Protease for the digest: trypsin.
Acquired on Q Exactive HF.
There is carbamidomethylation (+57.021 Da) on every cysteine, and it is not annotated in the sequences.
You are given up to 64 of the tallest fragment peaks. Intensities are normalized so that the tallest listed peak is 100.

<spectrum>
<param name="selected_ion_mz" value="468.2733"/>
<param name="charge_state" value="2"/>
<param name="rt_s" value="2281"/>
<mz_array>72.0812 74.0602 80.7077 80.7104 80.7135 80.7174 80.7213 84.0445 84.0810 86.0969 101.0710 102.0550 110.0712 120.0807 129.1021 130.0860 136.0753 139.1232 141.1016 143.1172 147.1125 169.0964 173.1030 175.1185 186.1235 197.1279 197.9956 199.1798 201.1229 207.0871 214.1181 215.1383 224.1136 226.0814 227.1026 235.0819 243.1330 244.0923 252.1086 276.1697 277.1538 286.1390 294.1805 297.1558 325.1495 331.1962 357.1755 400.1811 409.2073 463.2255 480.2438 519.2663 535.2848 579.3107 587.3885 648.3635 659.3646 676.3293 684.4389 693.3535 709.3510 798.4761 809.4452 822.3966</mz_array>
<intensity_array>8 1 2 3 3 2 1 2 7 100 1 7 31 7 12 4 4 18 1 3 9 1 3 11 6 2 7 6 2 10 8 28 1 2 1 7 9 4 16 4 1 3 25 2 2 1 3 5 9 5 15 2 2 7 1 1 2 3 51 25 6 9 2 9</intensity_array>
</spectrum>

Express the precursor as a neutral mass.
By the relation M = (m/z − 1.00728) × 2, M is 934.532 Da.

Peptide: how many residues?
The peptide has 8 residues.

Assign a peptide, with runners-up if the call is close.
HNPLSVLR [high]

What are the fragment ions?
175.1185 y1, 587.3885 y5, 684.4389 y6, 798.4761 y7, 252.1086 b2, 235.0819 b2-NH3, 224.1136 a2, 201.1229 internal LS, 72.0812 immonium V, 86.0969 immonium L/I, 110.0712 immonium H
Probable second peptide in the scan: LENVADFK (2+), giving 147.1125 y1, 243.1330 b2, 294.1805 y2, 357.1755 b3, 409.2073 y3, 480.2438 y4, 579.3107 y5, 693.3535 y6, 822.3966 y7